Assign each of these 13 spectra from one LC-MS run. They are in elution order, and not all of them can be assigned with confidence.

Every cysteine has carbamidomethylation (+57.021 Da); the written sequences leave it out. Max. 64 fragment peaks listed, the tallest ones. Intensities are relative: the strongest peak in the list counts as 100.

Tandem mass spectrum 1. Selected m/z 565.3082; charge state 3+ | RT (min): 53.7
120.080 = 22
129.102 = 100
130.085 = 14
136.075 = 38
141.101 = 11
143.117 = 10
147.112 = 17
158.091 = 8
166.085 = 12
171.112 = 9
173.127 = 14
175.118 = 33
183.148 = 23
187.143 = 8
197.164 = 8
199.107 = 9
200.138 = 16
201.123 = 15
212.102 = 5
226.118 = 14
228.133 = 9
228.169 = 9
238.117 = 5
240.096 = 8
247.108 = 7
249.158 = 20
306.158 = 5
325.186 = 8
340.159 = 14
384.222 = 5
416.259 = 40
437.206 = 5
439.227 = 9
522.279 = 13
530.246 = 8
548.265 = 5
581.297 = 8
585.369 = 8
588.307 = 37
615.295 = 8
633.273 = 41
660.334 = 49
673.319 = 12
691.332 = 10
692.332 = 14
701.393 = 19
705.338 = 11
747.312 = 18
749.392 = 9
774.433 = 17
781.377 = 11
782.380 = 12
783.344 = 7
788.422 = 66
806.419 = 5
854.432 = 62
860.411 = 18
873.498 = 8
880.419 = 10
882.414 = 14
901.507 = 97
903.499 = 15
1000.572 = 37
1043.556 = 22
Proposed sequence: VPQNPIPSAKPPTMSK as its M+2 isotope
Confidence in the match: fair, 75%
Close rivals: VPQN[+0.9840]PIPSAKPPTMSK as its M+1 isotope - speculative, 10%
Either deamidation, or the instrument picked a heavier isotope.
Assigned peaks (first sequence):
129.102  y1-H2O
130.085  y1-NH3
147.112  y1
325.186  b3
439.227  b4
522.279  y10++
660.334  y6
788.422  y7
1043.556  y10

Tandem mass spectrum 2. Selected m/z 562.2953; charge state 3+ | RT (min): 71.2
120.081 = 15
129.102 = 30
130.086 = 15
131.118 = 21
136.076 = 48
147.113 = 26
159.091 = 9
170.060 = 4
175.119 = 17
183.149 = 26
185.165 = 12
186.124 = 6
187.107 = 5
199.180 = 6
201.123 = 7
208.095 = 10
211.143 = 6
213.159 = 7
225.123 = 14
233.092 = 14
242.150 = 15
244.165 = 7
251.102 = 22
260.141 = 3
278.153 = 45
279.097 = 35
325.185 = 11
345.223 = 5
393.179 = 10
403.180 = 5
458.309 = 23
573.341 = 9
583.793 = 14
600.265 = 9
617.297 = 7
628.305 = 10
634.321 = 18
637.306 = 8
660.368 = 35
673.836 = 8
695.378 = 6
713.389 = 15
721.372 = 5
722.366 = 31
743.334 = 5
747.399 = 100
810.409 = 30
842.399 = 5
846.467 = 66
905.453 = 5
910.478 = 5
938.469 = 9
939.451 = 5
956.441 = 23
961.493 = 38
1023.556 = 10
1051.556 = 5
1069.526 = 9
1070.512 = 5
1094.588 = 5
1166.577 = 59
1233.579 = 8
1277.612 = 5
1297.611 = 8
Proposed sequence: IQPINVDRN[+0.9840]GAIDMK
Confidence in the match: firm, 98%
Close rivals: n/a
Calculated monoisotopic mass: 1683.8614 Da
Precursor mass error: +1.6 ppm
Assigned peaks:
129.102  y1-H2O
130.086  y1-NH3
147.113  y1
225.123  b2-NH3
242.150  b2
260.141  y2-H2O
278.153  y2
393.179  y3
617.297  y11++
634.321  y6
673.836  y12++
722.366  y13++
905.453  y8
1023.556  a9
1051.556  b9
1233.579  y11

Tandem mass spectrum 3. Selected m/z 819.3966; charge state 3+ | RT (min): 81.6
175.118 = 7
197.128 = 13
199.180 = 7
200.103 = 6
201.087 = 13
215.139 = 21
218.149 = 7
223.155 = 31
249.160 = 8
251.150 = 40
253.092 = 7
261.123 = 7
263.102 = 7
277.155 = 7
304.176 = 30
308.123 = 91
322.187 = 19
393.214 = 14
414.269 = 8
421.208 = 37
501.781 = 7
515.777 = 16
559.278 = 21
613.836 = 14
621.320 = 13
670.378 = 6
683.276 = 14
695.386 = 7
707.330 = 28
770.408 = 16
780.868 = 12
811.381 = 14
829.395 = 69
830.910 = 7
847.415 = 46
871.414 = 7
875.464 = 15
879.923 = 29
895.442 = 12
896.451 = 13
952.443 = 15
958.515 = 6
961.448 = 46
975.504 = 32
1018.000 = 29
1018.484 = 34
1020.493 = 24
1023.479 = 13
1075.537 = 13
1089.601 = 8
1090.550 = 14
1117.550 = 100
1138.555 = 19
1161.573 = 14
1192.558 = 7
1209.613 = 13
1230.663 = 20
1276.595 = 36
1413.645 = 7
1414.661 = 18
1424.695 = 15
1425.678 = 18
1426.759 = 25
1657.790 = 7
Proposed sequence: SGYLIYTPFHDADKPETNTGTK as its M+1 isotope
Confidence in the match: firm, 99%
Close rivals: n/a
Calculated monoisotopic mass: 2454.1703 Da
Assigned peaks:
249.160  int. YL-CO
253.092  int. HD
277.155  int. YL
308.123  b3
393.214  a4
421.208  b4
621.320  y6
683.276  int. PFHDAD
707.330  y13++
780.868  y14++
829.395  y15++
847.415  y8
871.414  y16-NH3++
879.923  y16++
895.442  b8
896.451  b8 iso1
952.443  y17-H2O++
961.448  y17++
975.504  y9
1018.000  y18++
1090.550  y10
1161.573  y11
1276.595  y12
1413.645  y13
1657.790  y15

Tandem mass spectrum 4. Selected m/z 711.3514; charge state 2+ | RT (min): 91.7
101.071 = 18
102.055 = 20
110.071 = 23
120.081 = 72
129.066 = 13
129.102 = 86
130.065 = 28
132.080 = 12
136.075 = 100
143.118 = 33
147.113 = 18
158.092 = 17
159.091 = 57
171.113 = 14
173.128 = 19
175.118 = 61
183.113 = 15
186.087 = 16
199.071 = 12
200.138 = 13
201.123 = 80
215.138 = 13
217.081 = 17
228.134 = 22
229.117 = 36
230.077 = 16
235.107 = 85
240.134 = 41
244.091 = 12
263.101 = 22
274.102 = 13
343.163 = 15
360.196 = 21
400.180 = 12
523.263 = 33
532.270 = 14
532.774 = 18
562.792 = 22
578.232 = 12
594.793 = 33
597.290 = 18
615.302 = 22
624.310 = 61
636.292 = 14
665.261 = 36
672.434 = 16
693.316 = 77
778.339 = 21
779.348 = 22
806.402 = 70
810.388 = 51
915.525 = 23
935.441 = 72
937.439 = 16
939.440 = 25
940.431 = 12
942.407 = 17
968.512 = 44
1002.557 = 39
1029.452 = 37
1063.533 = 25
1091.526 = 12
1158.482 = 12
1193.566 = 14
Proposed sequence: DLEKELGGLCMR as its M+1 isotope
Confidence in the match: firm, 99%
Close rivals: n/a
Calculated monoisotopic mass: 1419.6850 Da
Assigned peaks:
102.055  Imm-E
158.092  y1-NH3
175.118  y1
201.123  a2
228.134  int. LGG
229.117  b2
523.263  y9-H2O++
532.270  y9++
532.774  y9++ iso1
597.290  b5-H2O
615.302  b5
636.292  y5
693.316  y6
806.402  y7
935.441  y8
1063.533  y9

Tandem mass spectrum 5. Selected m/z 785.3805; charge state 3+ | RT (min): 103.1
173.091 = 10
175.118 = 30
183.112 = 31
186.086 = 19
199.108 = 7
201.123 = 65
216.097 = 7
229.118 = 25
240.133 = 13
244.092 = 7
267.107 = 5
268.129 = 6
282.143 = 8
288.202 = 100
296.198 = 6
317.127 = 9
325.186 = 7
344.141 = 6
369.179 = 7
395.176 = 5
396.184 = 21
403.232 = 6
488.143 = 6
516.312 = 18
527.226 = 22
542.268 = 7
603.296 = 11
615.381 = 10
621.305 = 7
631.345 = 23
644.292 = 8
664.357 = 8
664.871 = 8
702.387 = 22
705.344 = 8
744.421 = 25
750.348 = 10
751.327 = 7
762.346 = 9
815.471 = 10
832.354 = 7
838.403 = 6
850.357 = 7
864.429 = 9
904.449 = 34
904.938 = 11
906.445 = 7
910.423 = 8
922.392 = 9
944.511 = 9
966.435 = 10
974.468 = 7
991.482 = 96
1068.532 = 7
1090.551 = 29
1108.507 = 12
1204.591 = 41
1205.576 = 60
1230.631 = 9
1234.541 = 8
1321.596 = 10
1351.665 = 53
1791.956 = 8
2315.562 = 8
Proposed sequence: EVANMAEEKFNVSCEVIDLR as its M+1 isotope
Confidence in the match: firm, 99%
Close rivals: n/a
Calculated monoisotopic mass: 2352.1090 Da
Assigned peaks:
175.118  y1
186.086  int. AN
201.123  a2
229.118  b2
282.143  b3-H2O
288.202  y2
317.127  int. ANM
396.184  b4-H2O
403.232  y3
516.312  y4
527.226  b5-H2O
615.381  y5
744.421  y6
904.449  y7
904.938  y15++
974.468  y8-NH3
991.482  y8
1090.551  y9
1204.591  y10
1351.665  y11

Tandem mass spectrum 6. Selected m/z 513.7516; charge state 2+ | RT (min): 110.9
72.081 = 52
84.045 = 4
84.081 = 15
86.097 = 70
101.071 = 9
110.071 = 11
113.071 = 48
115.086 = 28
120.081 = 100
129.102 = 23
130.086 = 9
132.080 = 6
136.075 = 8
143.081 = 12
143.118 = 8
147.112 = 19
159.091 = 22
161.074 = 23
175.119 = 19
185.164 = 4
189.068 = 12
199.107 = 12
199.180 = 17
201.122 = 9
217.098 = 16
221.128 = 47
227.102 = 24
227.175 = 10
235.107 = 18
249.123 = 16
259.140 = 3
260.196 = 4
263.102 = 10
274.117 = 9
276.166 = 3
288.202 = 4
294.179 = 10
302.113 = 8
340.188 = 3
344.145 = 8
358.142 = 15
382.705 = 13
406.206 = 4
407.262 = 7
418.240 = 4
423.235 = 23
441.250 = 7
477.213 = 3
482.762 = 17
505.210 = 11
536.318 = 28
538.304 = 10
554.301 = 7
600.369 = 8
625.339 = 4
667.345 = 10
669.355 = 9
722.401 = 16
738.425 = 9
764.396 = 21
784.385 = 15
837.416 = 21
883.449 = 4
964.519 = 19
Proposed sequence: GMDWIFTR as its M+1 isotope
Confidence in the match: firm, 99%
Close rivals: n/a
Calculated monoisotopic mass: 1024.4800 Da
Assigned peaks:
86.097  Imm-L/I
120.081  Imm-F
159.091  Imm-W
161.074  a2
175.119  y1
189.068  b2
259.140  y2-NH3
276.166  y2
406.206  y3-NH3
423.235  y3
536.318  y4
722.401  y5
837.416  y6

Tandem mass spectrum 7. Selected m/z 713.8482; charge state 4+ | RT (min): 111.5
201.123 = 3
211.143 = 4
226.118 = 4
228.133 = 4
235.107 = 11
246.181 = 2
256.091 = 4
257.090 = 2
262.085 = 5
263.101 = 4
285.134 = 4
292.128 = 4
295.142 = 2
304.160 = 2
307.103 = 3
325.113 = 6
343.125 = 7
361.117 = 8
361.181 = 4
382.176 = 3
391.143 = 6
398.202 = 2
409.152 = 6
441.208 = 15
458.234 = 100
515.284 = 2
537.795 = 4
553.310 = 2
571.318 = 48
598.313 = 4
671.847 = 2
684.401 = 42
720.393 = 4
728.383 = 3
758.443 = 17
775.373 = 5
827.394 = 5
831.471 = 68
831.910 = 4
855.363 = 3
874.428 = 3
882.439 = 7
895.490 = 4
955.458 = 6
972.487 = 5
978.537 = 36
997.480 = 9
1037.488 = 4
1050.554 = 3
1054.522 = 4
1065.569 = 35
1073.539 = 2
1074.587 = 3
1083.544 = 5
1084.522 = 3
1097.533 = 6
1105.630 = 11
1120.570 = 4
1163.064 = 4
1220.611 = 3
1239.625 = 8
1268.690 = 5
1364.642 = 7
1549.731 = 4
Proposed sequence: YQDFEAGETLDKWYPLHPSNSIIK as its M+1 isotope
Confidence in the match: tentative, 55%
Close rivals: YQ[+0.9840]DFEAGETLDKWYPLHPSNSIIK - speculative, 5%
Either deamidation, or the instrument picked a heavier isotope.
Assigned peaks (first sequence):
292.128  b2
553.310  y10++
758.443  y7
895.490  y8
1105.630  y10
1268.690  y11

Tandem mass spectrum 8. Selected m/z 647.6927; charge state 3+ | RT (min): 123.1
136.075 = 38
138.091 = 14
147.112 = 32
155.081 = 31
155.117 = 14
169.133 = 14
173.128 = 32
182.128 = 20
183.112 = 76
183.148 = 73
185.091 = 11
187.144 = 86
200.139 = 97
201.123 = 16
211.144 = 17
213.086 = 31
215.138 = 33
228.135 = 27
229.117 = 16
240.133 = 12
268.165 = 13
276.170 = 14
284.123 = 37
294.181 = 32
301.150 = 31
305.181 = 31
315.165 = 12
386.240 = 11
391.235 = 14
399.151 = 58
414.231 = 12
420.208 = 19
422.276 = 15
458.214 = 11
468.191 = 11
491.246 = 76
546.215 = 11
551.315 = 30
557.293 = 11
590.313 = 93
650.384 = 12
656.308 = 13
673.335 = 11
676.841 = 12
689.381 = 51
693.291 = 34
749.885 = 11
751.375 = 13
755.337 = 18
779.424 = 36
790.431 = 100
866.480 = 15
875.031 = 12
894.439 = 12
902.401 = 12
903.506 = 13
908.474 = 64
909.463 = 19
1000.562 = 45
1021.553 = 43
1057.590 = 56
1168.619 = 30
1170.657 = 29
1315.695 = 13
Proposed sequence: VSNLMGAPLGPLTVVADSAK as its M+1 isotope
Confidence in the match: firm, 99%
Close rivals: n/a
Calculated monoisotopic mass: 1939.0448 Da
Assigned peaks:
147.112  y1
200.139  y2-H2O
201.123  y2-NH3
268.165  int. PLG
284.123  b3-NH3
301.150  b3
305.181  y3
315.165  int. SNL
386.240  a4
414.231  b4
420.208  y4
491.246  y5
590.313  y6
656.308  b7-NH3
673.335  b7
689.381  y7
790.431  y8
903.506  y9
1000.562  y10
1057.590  y11
1170.657  y12

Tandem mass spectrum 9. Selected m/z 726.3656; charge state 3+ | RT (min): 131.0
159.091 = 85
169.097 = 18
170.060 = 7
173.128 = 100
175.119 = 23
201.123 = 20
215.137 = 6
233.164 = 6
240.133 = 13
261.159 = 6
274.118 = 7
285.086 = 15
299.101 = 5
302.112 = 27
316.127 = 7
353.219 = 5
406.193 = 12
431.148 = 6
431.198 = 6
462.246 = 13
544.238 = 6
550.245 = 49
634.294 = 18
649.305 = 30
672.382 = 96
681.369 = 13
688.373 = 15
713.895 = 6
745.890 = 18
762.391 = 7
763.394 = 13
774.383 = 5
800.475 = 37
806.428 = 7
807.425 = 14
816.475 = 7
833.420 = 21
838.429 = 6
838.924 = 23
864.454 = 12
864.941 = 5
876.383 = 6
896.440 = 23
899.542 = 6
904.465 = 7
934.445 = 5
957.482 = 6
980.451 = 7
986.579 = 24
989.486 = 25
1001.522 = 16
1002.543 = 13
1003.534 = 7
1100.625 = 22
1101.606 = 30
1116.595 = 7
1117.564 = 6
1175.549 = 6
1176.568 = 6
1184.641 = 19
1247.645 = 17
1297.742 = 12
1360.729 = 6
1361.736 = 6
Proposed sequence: MKPAFDWLADPAALVGSSGDK as its M+1 isotope
Confidence in the match: good, 90%
Close rivals: n/a
Calculated monoisotopic mass: 2175.0670 Da
Assigned peaks:
159.091  Imm-W
240.133  int. PAA
353.219  int. PAAL
406.193  y4
550.245  y6
649.305  y7
762.391  y8
763.394  y8 iso1
833.420  y9
904.465  y10
989.486  b8
1001.522  y11
1175.549  b10

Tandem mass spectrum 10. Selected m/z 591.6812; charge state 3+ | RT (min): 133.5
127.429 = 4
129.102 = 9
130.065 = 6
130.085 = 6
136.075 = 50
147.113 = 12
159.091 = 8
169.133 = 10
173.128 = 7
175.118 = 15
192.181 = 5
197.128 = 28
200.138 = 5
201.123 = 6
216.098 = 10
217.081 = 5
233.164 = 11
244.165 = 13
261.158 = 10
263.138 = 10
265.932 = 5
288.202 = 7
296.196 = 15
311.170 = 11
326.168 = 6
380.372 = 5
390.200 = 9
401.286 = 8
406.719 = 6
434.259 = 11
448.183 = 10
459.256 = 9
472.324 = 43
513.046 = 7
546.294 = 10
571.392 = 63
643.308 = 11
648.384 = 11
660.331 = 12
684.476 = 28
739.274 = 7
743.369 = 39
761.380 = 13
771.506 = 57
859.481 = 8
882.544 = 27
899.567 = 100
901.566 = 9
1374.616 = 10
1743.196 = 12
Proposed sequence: PVVYSNTIQSLVAIIR
Confidence in the match: firm, 99%
Close rivals: n/a
Calculated monoisotopic mass: 1772.0196 Da
Precursor mass error: +1.2 ppm
Assigned peaks:
136.075  Imm-Y
169.133  a2
173.128  int. SL-CO
175.118  y1
197.128  b2
201.123  int. SL
216.098  int. NT
263.138  int. VY
288.202  y2
296.196  b3
401.286  y3
459.256  b4
472.324  y4
546.294  b5
571.392  y5
643.308  b6-NH3
660.331  b6
684.476  y6
743.369  b7-H2O
761.380  b7
771.506  y7
882.544  y8-NH3
899.567  y8

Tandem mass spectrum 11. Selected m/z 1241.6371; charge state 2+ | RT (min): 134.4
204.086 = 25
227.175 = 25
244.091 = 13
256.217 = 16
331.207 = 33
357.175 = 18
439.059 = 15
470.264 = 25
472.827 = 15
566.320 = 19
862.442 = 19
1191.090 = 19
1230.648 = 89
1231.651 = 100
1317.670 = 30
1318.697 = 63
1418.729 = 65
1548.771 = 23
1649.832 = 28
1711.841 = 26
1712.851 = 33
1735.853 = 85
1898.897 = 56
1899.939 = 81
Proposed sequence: LLENIYSTETSPATVATIMDVGR as its M+1 isotope
Confidence in the match: good, 90%
Close rivals: n/a
Calculated monoisotopic mass: 2480.2469 Da
Assigned peaks:
227.175  b2
244.091  int. EN
331.207  y3
357.175  int. LEN
470.264  b4
566.320  b5-NH3
862.442  y8
1230.648  y12
1231.651  y12 iso1
1317.670  y13
1418.729  y14
1735.853  y17
1898.897  y18

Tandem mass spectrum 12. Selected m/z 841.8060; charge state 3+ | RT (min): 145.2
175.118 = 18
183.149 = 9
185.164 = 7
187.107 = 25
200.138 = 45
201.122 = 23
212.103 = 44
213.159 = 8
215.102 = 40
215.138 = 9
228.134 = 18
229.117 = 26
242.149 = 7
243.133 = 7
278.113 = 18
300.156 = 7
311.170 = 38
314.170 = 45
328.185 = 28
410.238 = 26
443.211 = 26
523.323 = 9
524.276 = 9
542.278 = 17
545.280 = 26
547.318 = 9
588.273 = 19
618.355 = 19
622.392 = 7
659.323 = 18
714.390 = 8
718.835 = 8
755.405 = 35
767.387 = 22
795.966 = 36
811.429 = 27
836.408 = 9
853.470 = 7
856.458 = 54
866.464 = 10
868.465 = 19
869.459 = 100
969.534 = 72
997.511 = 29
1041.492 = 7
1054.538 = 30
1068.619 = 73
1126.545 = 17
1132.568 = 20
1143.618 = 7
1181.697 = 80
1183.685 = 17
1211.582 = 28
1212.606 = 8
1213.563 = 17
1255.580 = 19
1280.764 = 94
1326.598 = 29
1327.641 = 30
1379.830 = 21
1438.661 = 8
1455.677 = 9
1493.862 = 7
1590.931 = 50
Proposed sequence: VDVIDIYNPNVVIVLTHATSIAR as its M+1 isotope
Confidence in the match: good, 95%
Close rivals: n/a
Calculated monoisotopic mass: 2521.3904 Da
Assigned peaks:
175.118  y1
185.164  int. VI-CO
187.107  a2
201.122  int. SI
212.103  int. NP
213.159  int. VI
215.102  b2
215.138  int. LT
229.117  int. ID
278.113  int. YN
311.170  int. PNV
314.170  b3
328.185  int. DVI
410.238  int. PNVV
443.211  int. DVID
523.323  int. PNVVI
524.276  b5-H2O
542.278  b5
547.318  y5
618.355  y6
622.392  int. PNVVIV
755.405  y7
795.966  y15++
856.458  y8
969.534  y9
1068.619  y10
1126.545  b10-NH3
1181.697  y11
1280.764  y12
1379.830  y13
1493.862  y14
1590.931  y15

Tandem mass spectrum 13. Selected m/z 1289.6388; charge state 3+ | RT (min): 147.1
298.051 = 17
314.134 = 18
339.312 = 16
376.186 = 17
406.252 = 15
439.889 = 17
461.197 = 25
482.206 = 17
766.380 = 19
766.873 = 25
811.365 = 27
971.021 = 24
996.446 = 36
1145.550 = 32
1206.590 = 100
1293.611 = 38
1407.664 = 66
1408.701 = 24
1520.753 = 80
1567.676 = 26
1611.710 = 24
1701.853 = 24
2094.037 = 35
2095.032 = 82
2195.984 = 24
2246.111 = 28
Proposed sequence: LCTELKDDAVSLADAVAPTDFILNSPIGQSDGEIYK as its M+1 isotope
Confidence in the match: good, 90%
Close rivals: n/a
Calculated monoisotopic mass: 3864.8979 Da
Assigned peaks:
314.134  int. PTD
376.186  int. DFI
766.380  b14++
996.446  y9
1145.550  b10
1206.590  y11
1293.611  y12
1407.664  y13
1520.753  y14
1701.853  b16
2094.037  y19
2095.032  y19 iso1
2246.111  y21-H2O

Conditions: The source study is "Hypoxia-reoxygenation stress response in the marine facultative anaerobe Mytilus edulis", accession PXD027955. This sample is of Mytilus edulis origin. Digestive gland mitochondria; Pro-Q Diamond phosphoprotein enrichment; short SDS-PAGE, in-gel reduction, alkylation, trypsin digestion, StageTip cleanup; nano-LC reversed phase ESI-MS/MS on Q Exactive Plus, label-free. Conditions of this sample: material: digestive gland mitochondria; extract: phosphoprotein enrichment; treatment: hypoxia-reoxygenation (10 min anoxia, 15 min reoxygenation). The enzyme used for digestion was trypsin.